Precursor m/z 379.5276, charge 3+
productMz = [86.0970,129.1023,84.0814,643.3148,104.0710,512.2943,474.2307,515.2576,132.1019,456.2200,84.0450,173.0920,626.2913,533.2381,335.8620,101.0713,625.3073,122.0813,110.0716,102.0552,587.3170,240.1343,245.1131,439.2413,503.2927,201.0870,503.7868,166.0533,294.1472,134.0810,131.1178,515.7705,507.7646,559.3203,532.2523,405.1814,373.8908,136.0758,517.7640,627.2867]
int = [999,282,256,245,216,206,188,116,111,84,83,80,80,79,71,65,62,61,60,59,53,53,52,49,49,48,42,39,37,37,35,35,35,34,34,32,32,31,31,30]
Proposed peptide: RETSLQQKM[+15.9949] - confident
Chemical formula: C45H81N15O17S
Theoretical neutral mass: 1135.5656 Da
Precursor error: -4.0 ppm
Share of listed intensity explained: 49%
Cleavages seen: 4 of 8
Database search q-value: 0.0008
Source protein: Coiled-coil alpha-helical rod protein 1 (CCHCR1, Q8TD31)
Position in protein: 112-120
Organism: Homo sapiens
Observed mass: 1135.561 Da
Residues whose order the peaks leave open: R1-S4
Annotation: [(86.0970, "immonium L/I"), (84.0814, "immonium K-17"), (474.2307, "b4"), (456.2200, "b4-18"), (84.0450, "immonium E-18"), (533.2381, "y4-17"), (101.0713, "immonium Q"), (102.0552, "immonium E"), (587.3170, "b5"), (166.0533, "y1"), (294.1472, "y2"), (559.3203, "a5"), (532.2523, "y4-18"), (405.1814, "y3-17")]

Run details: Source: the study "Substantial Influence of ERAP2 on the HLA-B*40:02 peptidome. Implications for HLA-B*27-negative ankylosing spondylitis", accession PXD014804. The biological source of the sample is Homo sapiens. Conditions of this sample: strain: HMy2.C1R transfected with HLA-B*40:02; material: B lymphoblastoid cells; extract: HLA class I-bound peptides (W6/32 immunoaffinity, acid elution). No digest: the peptides were measured without adding a protease. Fragmentation: HCD; instrument: Q Exactive.